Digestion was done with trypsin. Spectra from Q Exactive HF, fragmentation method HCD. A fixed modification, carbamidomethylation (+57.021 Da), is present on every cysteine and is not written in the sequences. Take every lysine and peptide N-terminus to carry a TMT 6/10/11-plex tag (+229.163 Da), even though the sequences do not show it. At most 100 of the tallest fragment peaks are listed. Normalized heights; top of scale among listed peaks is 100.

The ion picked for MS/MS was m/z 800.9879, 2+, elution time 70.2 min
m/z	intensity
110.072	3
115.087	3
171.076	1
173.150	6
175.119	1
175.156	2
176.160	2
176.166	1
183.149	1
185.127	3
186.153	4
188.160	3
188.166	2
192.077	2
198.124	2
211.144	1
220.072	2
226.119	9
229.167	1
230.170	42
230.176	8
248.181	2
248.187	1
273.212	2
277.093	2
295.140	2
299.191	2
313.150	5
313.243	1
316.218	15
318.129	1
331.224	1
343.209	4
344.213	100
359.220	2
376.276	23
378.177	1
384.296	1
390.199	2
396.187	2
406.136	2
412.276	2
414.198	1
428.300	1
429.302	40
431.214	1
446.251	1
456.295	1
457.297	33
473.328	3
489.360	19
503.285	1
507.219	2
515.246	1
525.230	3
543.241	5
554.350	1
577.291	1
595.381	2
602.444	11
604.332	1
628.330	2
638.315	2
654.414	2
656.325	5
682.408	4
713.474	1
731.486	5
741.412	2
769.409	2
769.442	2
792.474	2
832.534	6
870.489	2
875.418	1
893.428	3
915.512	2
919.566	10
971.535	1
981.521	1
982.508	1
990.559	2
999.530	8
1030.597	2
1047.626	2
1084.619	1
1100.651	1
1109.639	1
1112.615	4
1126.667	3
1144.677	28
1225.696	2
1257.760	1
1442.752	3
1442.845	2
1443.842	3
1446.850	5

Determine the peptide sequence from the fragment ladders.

The uncharged mass of the precursor at m/z 800.9879 (2+) is 1599.961 Da.

The y series goes from the C-terminus, and its starting value is water plus a proton (19.018):
y1 376.276: +357.258 = K(+229.16)
y2 489.360: +113.084 = L/I
y3 602.444: +113.084 = L/I
y4 731.486: +129.042 = E
y5 832.534: +101.048 = T
y6 919.566: +87.032 = S
y7 1047.626: +128.060 = Q
y8 1144.677: +97.051 = P
y9 1257.760: +113.083 = L/I
Delta (MH+ - last y): 343.21 = N with the terminal +229.16

Reading the b ions from the N-terminus, with a proton (1.007) as the start:
b1 344.213: +343.206 = N with the terminal +229.16
b2 457.297: +113.084 = L/I
b3 554.350: +97.053 = P
b4 682.408: +128.058 = Q
b5 769.442: +87.034 = S
b6 870.489: +101.047 = T
b7 999.530: +129.041 = E
b8 1112.615: +113.085 = L/I
b9 1225.696: +113.081 = L/I
Delta mass, final b ion to full peptide (MH+ minus water): 357.26 = K(+229.16)

The matched peptide is NIPQSTEILK, calculated mass 1599.960 Da. The mass differences alone cannot distinguish L from I.

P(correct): 0.99
Fragment ions:
376.276	y1
489.360	y2
602.444	y3
731.486	y4
832.534	y5
919.566	y6
1047.626	y7
1144.677	y8
1257.760	y9
344.213	b1
457.297	b2
554.350	b3
682.408	b4
769.442	b5
870.489	b6
999.530	b7
1112.615	b8
1225.696	b9
713.474	y4-H2O
1030.597	y7-NH3
1126.667	y8-H2O
981.521	b7-H2O
982.508	b7-NH3
316.218	a1
429.302	a2
654.414	a4
971.535	a7
1084.619	a8
792.474	precursor-NH3²⁺
183.149	int. IP-CO
198.124	int. PQ-CO
211.144	int. IP
226.119	int. PQ
295.140	int. PQS-H2O
313.150	int. PQS
318.129	int. STE
414.198	int. PQST
431.214	int. STEI
543.241	int. PQSTE
656.325	int. PQSTEI
230.170	cleaved tag